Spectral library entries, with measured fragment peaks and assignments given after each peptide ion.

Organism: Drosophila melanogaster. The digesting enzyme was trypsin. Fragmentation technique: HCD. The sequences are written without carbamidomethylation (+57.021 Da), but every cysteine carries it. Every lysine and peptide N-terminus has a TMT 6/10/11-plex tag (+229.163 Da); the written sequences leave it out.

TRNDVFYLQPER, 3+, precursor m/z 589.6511
110.07: 6
112.09: 9 immonium R-17
115.09: 8
116.07: 11
120.08: 55 immonium F
136.08: 69 immonium Y
158.09: 11 y1-17
175.12: 72 y1
199.11: 11 internal PE-28
208.11: 6
209.09: 7 internal PE-18
227.10: 15 internal PE
230.17: 18 cleaved tag
244.13: 6
244.16: 12 b2(2+)
249.16: 6
269.12: 7
283.14: 8 internal FY-28
287.14: 6 y2-17
287.19: 9
301.18: 7 b3(2+)
311.14: 6 internal FY
322.71: 40
358.70: 100 b4(2+)
366.18: 5
376.28: 6
384.19: 28 y3-17
401.22: 32 y3
408.23: 12 b5(2+)
467.77: 12
470.29: 6 b2-17
481.77: 22 b6(2+)
494.24: 5
511.26: 5 y4-18
512.25: 8 y4-17
529.27: 11 y4
549.30: 17
549.80: 19
563.30: 24 b7(2+)
563.80: 33 b7(2+) iso1
584.34: 8 b3-17
606.35: 7
619.84: 6 b8(2+)
620.34: 8 b8(2+) iso1
628.86: 5
642.36: 20 y5
684.37: 6
699.36: 40 b4-17
716.39: 10 b4
798.43: 12 b5-17
805.42: 22 y6
805.91: 5
815.46: 6 b5
945.50: 7 b6-17
952.49: 15 y7
953.49: 18 y7 iso1
962.53: 7 b6
963.53: 8 b6 iso1
1051.56: 13 y8
1052.56: 20
1097.60: 5 a7
1098.60: 7 a7 iso1
1125.59: 6 b7
1126.59: 8 b7 iso1
Certainty: firm, 99%

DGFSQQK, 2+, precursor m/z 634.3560
110.07: 3
136.08: 5
155.13: 1
158.14: 2
173.15: 4
175.12: 3
175.16: 1
176.16: 7
176.17: 2
186.15: 6
188.16: 8
188.17: 1
218.15: 2
230.17: 66 cleaved tag
247.20: 3
248.18: 26
257.12: 1 internal QQ
273.21: 20
344.20: 2
345.20: 100 b1
347.21: 1
376.28: 21 y1
402.22: 6 b2
445.26: 9
447.31: 8
473.26: 11
475.27: 2
504.34: 21 y2
575.37: 10
608.33: 7 a4
611.36: 1
625.35: 4 precursor-18(2+)
632.39: 24 y3
636.32: 10 b4
693.34: 10
736.38: 5 a5
764.38: 9 b5
766.39: 4
768.40: 2
769.40: 3
793.40: 1
795.46: 16
821.40: 8
864.44: 4 a6
866.49: 6 y5
880.42: 1
892.44: 7 b6
905.51: 2 y6-18
910.45: 7
923.52: 71 y6
949.50: 1
953.45: 2
992.54: 3
1021.52: 2
1038.54: 14
1080.55: 1
1091.57: 3
1092.56: 5
1094.57: 1
1095.57: 4
1109.58: 31
1110.58: 31
1112.59: 12
1113.59: 22
Certainty: good, 95%

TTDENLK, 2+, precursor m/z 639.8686
173.15: 16
175.16: 5
186.15: 8
188.16: 7
222.16: 2
227.86: 4
230.17: 100 cleaved tag
259.20: 5
287.19: 7
303.22: 14 a1
313.21: 2
313.24: 3
331.22: 24 b1
331.26: 3
352.21: 2
376.28: 39 y1
404.27: 5 a2
414.26: 2 b2-18
417.63: 2
432.27: 8 b2
460.17: 3 internal TDEN
464.25: 2
475.31: 3
489.36: 16 y2
503.91: 2
529.29: 2 b3-18
547.26: 3
547.29: 53 b3
569.35: 3
586.38: 4 y3-17
603.40: 22 y3
617.86: 9
630.86: 10 precursor-18(2+)
648.34: 9 a4
676.34: 17 b4
693.36: 3
714.44: 6 y4-18
715.42: 4 y4-17
732.45: 31 y4
745.36: 3
762.39: 10 a5
773.91: 2
790.38: 32 b5
808.39: 2
847.47: 11 y5
875.47: 17 a6
903.46: 14 b6
921.48: 11
947.59: 2
948.52: 18 y6
970.50: 3
1031.55: 2
1049.57: 14
1067.28: 2
1077.58: 5
1080.59: 5
1088.58: 3
1102.60: 3
1103.59: 6
1106.60: 12
1120.61: 30
1123.62: 28
1124.61: 55
1259.67: 2
Certainty: firm, 99%

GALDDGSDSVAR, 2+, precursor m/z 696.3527
104.16: 10
106.10: 10
106.11: 9
110.07: 24
112.09: 16 immonium R-17
116.07: 19
120.72: 11
120.72: 13
120.73: 11
138.58: 11
138.59: 15
138.59: 9
140.75: 9
150.79: 9
151.04: 9
157.42: 10
158.09: 21 y1-17
159.11: 20 internal SV-28
160.73: 10
163.66: 9
173.20: 10
175.07: 9
175.12: 100 y1
180.19: 9
182.08: 9
184.11: 9
187.11: 25 internal SV
188.16: 17
194.35: 9
194.83: 9
199.07: 11
211.81: 26
211.81: 32
211.82: 40
211.82: 64
211.83: 17
224.49: 12
229.13: 30 y2-17
230.17: 78 cleaved tag
233.66: 9
242.08: 11
243.61: 9
248.23: 10
250.36: 9
259.20: 20 a1
271.63: 9
271.92: 9
287.19: 24 b1
301.97: 20
329.11: 10
330.23: 30 a2
332.79: 9
347.12: 15 internal GSDS
358.23: 35 b2
432.26: 58 y4
471.31: 23 b3
475.25: 11
586.34: 39 b4
691.34: 33 y7
701.37: 24 b5
758.39: 19 b6
806.36: 13 y8
845.42: 10 b7
960.45: 32 b8
Certainty: firm, 99%

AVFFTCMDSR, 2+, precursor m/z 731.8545
110.07: 79
112.09: 20 immonium R-17
115.09: 12
116.07: 16
120.08: 58 immonium F
133.04: 12 immonium C(cam)
136.08: 57
147.11: 10
158.09: 38 y1-17
159.09: 75
175.12: 87 y1
185.09: 12
186.09: 25
227.10: 10
229.13: 12
230.17: 87 cleaved tag
235.14: 10
245.12: 12 y2-17
246.16: 37
248.18: 12
262.15: 100 y2
262.66: 13
273.12: 13
273.21: 29 a1
276.66: 11
277.15: 49
301.21: 33 b1
306.67: 15
311.66: 50
320.67: 52
333.18: 12
345.20: 31
347.18: 26
356.19: 27
376.28: 18
388.24: 12
397.21: 13
397.70: 40
400.28: 27 b2
415.25: 19
416.24: 48
426.21: 11
439.22: 28
448.23: 15
473.33: 12
525.30: 13
547.35: 32 b3
553.29: 35
560.28: 54
640.33: 12
659.35: 39
694.41: 16 b4
711.36: 18
794.40: 11
812.41: 13
822.41: 38
895.45: 10
1007.49: 28
1063.44: 10 y8
1094.52: 29
1095.51: 10
1162.50: 10 y9
1304.58: 26
1307.59: 12
Certainty: firm, 99%